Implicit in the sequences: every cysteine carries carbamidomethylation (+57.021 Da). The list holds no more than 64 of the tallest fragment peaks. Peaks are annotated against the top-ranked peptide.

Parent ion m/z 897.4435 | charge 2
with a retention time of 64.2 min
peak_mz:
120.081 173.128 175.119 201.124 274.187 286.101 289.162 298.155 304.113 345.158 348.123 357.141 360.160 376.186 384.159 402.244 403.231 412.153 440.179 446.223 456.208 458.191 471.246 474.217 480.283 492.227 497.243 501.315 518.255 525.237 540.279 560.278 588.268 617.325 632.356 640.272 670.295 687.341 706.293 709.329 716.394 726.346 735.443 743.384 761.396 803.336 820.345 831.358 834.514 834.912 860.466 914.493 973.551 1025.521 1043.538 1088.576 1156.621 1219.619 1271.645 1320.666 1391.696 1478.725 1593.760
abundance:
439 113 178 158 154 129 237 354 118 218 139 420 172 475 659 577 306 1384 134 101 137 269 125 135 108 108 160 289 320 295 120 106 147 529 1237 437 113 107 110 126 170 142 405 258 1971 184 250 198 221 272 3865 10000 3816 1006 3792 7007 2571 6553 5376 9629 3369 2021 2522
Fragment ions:
ion	m/z
y12	1320.67
y10	1088.58
y11	1219.62
y8	860.47
y9	973.55
y13	1391.70
y15	1593.76
y14	1478.73
y7	761.40
y6	632.36
y4	402.24
y5	501.32
y7-H2O	743.38
y3	289.16
y1	175.12
internal-MDI	360.16
b2	201.12
internal-TMD	348.12
b5-H2O	456.21
b5	474.22
internal-TDS-H2O	286.10
internal-TDS	304.11
a2	173.13
a5	446.22
Call: VTDSATMDIVEMVLGGR 0.99
Modified residues: none
Molecular formula: C74H128N20O27S2
Calculated monoisotopic mass: 1792.8699 Da
Share of listed intensity explained: 58%
Bond coverage: 14 of 16
Source protein: acetylglutamate kinase (A6XGV3)
Location: 132-148
Measured neutral mass: 1792.872 Da

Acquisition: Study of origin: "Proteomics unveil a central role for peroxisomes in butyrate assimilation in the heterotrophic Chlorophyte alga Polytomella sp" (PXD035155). Sample: Polytomella sp. SAG 198.80. Digestion of the proteins employed trypsin. The peptides were measured on Q Exactive HF.